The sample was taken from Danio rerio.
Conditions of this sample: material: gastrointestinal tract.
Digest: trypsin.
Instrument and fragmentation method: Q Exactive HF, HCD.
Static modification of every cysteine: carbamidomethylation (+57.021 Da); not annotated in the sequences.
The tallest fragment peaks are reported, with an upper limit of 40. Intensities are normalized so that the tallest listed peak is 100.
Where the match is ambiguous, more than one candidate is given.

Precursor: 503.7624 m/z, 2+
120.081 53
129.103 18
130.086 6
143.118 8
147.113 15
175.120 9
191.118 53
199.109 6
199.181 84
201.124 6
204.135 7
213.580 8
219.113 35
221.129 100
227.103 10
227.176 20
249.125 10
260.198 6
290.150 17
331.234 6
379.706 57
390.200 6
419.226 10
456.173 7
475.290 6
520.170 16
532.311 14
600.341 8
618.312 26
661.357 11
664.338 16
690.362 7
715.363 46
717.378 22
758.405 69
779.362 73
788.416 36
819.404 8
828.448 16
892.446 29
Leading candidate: AFAVIDQDK, near certain
Modifications: none
Mass error: -2.8 ppm
Explained intensity: 30%
Backbone bonds with an ion: 5 of 8
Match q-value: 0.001
Source protein: Parvalbumin (pvalb3, Q7ZT36)
Residues: 47-55
Protein's organism: Danio rerio
Measured neutral mass: 1005.510 Da
Order not fixed by the main ion series: A1-F2, I5-D6, Q7-D8
Peaks accounted for:
m/z 147.11: y1
m/z 390.20: y3
m/z 618.31: y5
m/z 717.38: y6
m/z 788.42: y7
m/z 219.11: b2
m/z 290.15: b3
m/z 129.10: y1-18
m/z 130.09: y1-17
m/z 191.12: a2
m/z 120.08: imm. F